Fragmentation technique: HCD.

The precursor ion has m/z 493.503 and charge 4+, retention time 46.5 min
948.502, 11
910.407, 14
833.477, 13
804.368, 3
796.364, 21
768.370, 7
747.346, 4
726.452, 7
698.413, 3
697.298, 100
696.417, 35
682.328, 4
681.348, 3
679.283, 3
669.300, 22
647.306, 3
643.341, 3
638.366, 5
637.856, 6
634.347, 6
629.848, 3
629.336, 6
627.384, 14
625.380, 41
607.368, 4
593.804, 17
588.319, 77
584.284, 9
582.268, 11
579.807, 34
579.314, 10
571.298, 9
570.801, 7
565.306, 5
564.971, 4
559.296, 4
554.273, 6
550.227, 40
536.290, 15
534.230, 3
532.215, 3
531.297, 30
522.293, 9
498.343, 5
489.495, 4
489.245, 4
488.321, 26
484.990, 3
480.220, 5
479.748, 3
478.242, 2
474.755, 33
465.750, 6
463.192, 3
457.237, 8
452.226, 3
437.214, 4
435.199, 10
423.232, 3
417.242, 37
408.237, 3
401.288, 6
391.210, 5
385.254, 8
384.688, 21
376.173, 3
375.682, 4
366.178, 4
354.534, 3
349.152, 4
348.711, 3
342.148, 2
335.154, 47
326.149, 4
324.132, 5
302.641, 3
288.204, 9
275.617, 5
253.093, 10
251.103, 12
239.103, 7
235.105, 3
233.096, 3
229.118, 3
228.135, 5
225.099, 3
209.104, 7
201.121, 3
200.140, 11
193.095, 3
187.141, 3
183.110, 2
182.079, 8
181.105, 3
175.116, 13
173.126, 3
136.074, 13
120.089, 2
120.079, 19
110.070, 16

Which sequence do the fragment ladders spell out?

Precursor: m/z 493.503; charge: 4+; neutral mass: 1969.983 Da.

y ladder as read from the C-terminus, with water plus a proton (19.018) as the base:
y2 288.204: +269.186 = a gap that may be L/I + R (this step gives no order)
y3 401.288: +113.084 = L/I
y4 488.321: +87.033 = S
y5 625.380: +137.059 = H
y6 696.417: +71.037 = A
y7 833.477: +137.060 = H
y8 948.502: +115.025 = D
Interval from the last y ion to the full peptide (MH+): 1022.49 = a gap, left open

b series, N-terminal residue first, counted from a proton (1.007):
b ion 435.199: +434.192 = a gap, left open
b ion 550.227: +115.028 = D
b ion 697.298: +147.071 = F
b ion 796.364: +99.066 = V
b ion 910.407: +114.043 = N

Across the two ladders, b 910.407 to the complement of y 948.502: 113.09 = L/I

Result: (434.192 Da)DFVNLDHAHSL(269.186 Da), incomplete where a mass is shown. L is written for L/I.

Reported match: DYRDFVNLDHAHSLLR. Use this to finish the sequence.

434.192 Da is DYR, whose residues add up to 434.191.
269.186 Da is LR, whose residues add up to 269.185.
Calculated mass 1969.976 Da; observed 1969.983 Da.

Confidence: 99%
Explained peaks:
| m/z | ion |
|---|---|
| 697.298 | b5+ |
| 588.319 | y10++ |
| 625.380 | y5+ |
| 550.227 | b4+ |
| 417.242 | y7++ |
| 696.417 | y6+ |
| 579.807 | y10-NH3++ |
| 474.755 | y8++ |
| 531.297 | y9++ |
| 488.321 | y4+ |
| 669.300 | a5+ |
| 796.364 | b6+ |
| 120.079 | imm. F |
| 110.070 | imm. H |
| 910.407 | b7+ |
| 136.074 | imm. Y |
| 833.477 | y7+ |
| 251.103 | a2+ |
| 948.502 | y8+ |
| 582.268 | int YRDF |
| 200.140 | int NL-CO |
| 435.199 | b3+ |
| 253.093 | int DH |
| 579.314 | y10-H2O++ |
| 522.293 | y9-H2O++ |
| 288.204 | y2+ |
| 209.104 | int HA |
| 768.370 | a6+ |
| 465.750 | y8-H2O++ |
| 401.288 | y3+ |
| 637.856 | y11++ |
| 629.336 | y11-NH3++ |
| 480.220 | int NLDH |
| 275.617 | b4++ |
| 228.135 | int NL |
| 565.306 | y14+++ isotope |
| 324.132 | int DHA |
| 437.214 | int LDHA |
| 366.178 | int LDH |
| 489.245 | precursor-NH3++++ |
| 564.971 | y14+++ |
| 489.495 | precursor-NH3++++ isotope |
| 349.152 | b5++ |
| 607.368 | y5-H2O+ |
| 408.237 | y7-H2O++ |
| 225.099 | int HS |
| 679.283 | b5-H2O+ |
| 348.711 | y6++ |
| 354.534 | y9+++ |
| 532.215 | b4-H2O+ |
| 229.118 | int LD |